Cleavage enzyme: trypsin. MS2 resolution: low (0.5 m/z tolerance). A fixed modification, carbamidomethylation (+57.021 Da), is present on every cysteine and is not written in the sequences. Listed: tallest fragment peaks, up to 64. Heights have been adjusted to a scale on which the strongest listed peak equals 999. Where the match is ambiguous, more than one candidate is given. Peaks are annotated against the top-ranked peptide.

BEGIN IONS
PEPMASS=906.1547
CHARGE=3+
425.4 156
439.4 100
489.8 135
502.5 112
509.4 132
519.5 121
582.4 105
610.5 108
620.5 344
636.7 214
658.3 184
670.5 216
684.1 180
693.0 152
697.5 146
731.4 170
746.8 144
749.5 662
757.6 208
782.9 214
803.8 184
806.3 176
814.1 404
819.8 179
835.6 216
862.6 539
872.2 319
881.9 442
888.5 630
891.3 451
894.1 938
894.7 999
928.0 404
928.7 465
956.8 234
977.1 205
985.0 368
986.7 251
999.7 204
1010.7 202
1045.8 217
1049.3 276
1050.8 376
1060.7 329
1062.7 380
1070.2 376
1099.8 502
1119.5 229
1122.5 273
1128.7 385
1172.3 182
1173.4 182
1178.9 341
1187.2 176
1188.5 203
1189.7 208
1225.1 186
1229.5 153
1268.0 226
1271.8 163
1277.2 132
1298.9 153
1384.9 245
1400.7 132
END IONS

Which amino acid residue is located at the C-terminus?
K = lysine.

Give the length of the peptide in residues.
The peptide has 25 residues.

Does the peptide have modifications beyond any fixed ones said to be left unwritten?
No modification to report.

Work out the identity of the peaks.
{"519.5": "y5", "620.5": "y6 +T", "749.5": "y7 +E", "862.6": "y8 +L", "610.5": "y11^2+ +EDI", "1271.8": "b12", "636.7": "b12^2+", "1384.9": "b13 +I", "693.0": "b13^2+", "814.1": "b15^2+ +IE", "928.0": "b17^2+ +DI", "1049.3": "b19^2+ +LE", "1099.8": "b20^2+ +T", "1178.9": "b22^2+ +GT", "1229.5": "b23^2+ +T", "502.5": "y5-NH3", "731.4": "y7-H2O", "684.1": "b13-H2O^2+"}

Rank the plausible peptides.
DLGSSIENKDVLIIEDILETGTTLK (confidence 99%)

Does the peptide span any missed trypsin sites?
The count is 1, after K9.

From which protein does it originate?
Hypoxanthine-guanine phosphoribosyltransferase (hpt, P65827), residues 84 to 108.